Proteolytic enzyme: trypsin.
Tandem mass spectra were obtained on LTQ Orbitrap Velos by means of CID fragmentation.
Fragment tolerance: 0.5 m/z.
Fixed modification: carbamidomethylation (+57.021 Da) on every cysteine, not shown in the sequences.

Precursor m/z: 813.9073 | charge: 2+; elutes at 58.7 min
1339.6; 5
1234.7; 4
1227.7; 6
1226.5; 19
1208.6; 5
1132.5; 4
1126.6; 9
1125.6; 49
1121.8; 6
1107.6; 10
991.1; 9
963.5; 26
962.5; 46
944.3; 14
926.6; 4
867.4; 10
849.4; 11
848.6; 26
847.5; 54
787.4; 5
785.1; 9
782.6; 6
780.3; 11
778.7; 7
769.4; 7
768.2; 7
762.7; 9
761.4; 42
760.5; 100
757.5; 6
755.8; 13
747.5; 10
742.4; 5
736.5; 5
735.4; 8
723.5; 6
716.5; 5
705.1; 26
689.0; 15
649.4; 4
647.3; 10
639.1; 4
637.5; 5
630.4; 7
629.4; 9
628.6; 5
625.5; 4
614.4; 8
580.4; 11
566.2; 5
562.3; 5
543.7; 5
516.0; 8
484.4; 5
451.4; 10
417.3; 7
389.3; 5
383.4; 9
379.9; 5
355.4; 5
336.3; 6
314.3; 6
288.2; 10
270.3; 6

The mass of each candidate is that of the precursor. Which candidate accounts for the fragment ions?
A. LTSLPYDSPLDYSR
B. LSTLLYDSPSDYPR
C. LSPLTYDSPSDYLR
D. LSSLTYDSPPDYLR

D

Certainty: 0.99
Peak labels:
760.5 → y6
847.5 → y7
1125.6 → y9
962.5 → y8
761.4 → y6 isotope
963.5 → y8 isotope
848.6 → y7 isotope
705.1 → y12-H2O^2+
1226.5 → y10
780.3 → b7
1107.6 → y9-H2O
647.3 → b6-H2O
867.4 → b8
288.2 → b3 or y2
451.4 → y3
1126.6 → y9 isotope
1227.7 → y10 isotope
757.5 → y13^2+
484.4 → b5-H2O
1208.6 → y10-H2O
742.4 → y6-H2O
566.2 → y4